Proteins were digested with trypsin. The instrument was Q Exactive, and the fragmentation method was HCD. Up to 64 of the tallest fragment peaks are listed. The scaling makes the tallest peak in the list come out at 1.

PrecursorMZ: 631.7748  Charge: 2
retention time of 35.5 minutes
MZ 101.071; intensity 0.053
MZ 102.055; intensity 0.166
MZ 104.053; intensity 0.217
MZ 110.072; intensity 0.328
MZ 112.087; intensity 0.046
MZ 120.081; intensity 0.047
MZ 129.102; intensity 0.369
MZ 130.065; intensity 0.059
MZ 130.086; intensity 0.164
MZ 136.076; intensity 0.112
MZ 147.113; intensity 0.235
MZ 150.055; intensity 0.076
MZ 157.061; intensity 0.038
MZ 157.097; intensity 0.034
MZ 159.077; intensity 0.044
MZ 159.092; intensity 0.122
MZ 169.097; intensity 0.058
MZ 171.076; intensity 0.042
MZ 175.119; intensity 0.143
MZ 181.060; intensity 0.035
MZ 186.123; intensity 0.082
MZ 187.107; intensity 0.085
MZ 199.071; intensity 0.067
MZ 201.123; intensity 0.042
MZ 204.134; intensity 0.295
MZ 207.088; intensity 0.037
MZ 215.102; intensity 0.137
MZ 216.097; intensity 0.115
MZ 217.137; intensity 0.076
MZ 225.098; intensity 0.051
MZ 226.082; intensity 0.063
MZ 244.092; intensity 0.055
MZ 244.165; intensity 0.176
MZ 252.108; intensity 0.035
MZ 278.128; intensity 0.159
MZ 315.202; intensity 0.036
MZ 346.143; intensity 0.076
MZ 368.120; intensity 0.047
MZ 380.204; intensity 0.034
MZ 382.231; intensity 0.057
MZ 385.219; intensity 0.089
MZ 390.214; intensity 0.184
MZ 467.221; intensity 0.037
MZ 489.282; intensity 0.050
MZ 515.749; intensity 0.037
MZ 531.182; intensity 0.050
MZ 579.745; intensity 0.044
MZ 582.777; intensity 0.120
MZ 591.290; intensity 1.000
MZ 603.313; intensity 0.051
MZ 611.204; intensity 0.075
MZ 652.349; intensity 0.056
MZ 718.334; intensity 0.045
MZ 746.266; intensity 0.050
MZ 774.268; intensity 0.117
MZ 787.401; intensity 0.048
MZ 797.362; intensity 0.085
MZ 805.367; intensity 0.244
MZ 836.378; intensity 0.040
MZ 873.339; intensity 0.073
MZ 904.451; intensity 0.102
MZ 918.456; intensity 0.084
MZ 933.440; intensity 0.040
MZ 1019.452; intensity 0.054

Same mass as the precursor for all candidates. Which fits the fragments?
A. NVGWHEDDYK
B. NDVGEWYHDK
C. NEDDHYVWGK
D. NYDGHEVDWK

Candidate C.

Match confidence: confident
Peak assignments:
147.113 → y1
204.134 → y2
390.214 → y3
489.282 → y4
652.349 → y5
1019.452 → y8
244.092 → b2
611.204 → b5
774.268 → b6
873.339 → b7
129.102 → y1-H2O
130.086 → y1-NH3
186.123 → y2-H2O
187.107 → y2-NH3
226.082 → b2-H2O
216.097 → a2
368.120 → internal DDH
531.182 → internal DDHY
102.055 → imm. E
110.072 → imm. H
136.076 → imm. Y
159.092 → imm. W